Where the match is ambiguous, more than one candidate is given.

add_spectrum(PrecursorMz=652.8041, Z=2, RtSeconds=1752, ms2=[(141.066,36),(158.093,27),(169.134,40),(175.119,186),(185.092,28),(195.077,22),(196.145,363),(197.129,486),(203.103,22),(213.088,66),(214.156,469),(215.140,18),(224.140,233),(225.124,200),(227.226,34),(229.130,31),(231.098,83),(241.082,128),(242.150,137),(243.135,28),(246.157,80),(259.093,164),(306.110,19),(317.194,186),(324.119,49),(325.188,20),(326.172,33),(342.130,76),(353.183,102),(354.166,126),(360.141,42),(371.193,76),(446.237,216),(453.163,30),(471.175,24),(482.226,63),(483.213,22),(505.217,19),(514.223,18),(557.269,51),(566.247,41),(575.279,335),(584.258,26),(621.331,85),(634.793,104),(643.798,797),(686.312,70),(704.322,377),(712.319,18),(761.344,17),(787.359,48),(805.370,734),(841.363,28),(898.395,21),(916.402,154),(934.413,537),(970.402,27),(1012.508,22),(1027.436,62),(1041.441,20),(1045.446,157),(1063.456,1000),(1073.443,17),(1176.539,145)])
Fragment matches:
175.12,y1+
246.16,y2+
317.19,y3+
446.24,y4+
575.28,y5+
704.32,y6+
805.37,y7+
934.41,y8+
1063.46,y9+
1176.54,y10+
242.15,b2+
371.19,b3+
158.09,y1-NH3+
229.13,y2-NH3+
557.27,y5-H2O+
686.31,y6-H2O+
787.36,y7-H2O+
916.40,y8-H2O+
1045.45,y9-H2O+
224.14,b2-H2O+
225.12,b2-NH3+
353.18,b3-H2O+
354.17,b3-NH3+
482.23,b4-H2O+
483.21,b4-NH3+
584.26,b5-NH3+
712.32,b6-H2O+
841.36,b7-H2O+
970.40,b8-H2O+
1041.44,b9-H2O+
214.16,a2+
643.80,precursor-H2O++
203.10,internal-ET-CO
213.09,internal-ET-H2O
215.14,internal-LE-CO
231.10,internal-ET
241.08,internal-EE-H2O
243.14,internal-LE
259.09,internal-EE
342.13,internal-EET-H2O
360.14,internal-EET
Matches:
* QLEETEEEAAR, probability 0.99
PTMs: none | Theoretical neutral mass: 1303.5892 Da | Precursor error: +3.4 ppm | Matched intensity: 82% | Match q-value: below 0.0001 | Precursor neutral mass: 1303.594 Da | Order not fixed by the main ion series: none

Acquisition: This one is from Danio rerio. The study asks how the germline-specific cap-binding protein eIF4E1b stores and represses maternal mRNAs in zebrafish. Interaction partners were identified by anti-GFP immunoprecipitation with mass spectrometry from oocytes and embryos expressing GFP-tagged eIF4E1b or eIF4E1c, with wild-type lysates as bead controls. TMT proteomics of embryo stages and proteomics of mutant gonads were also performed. The proteins underwent trypsin digestion. The technique used to fragment the peptides was HCD.